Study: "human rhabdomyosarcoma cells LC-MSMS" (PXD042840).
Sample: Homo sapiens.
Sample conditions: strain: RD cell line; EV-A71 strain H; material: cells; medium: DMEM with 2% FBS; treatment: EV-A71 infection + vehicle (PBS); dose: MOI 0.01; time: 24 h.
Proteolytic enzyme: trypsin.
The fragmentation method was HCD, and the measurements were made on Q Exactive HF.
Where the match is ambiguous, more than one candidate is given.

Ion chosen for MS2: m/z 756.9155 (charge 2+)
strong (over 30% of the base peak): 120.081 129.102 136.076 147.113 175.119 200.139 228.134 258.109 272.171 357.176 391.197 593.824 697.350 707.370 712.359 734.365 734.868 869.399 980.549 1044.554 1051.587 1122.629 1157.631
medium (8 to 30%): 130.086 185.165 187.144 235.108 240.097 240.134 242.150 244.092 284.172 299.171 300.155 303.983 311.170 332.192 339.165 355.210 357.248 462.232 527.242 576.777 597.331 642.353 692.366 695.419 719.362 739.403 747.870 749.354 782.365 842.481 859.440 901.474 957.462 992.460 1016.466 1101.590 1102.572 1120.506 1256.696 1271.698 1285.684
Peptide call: NLYAAN[Deamidated]GIGAVLAHK 95%
Modifications: deamidation on N6
Theoretical neutral mass: 1511.8096 Da
Backbone bonds with an ion: 8 of 14
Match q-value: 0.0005
Observed mass: 1511.816 Da
Stretches of unproven order: N1-L2, N6-I8, G9-L12
Peak annotations: y1-H2O 129.102 | y1-NH3 130.086 | Y immonium 136.076 | y1 147.113 | a2 200.139 | b2 228.134 | internal-IGA 242.150 | internal-AN[Deamidated]G 244.092 | internal-AAN[Deamidated] 258.109 | y2 284.172 | internal-GIGA 299.171 | y3 355.210 | internal-AN[Deamidated]GI 357.176 | b3 391.197 | b4 462.232 | y7 695.419 | y10 980.549 | y11 1051.587 | y12 1122.629 | y13 1285.684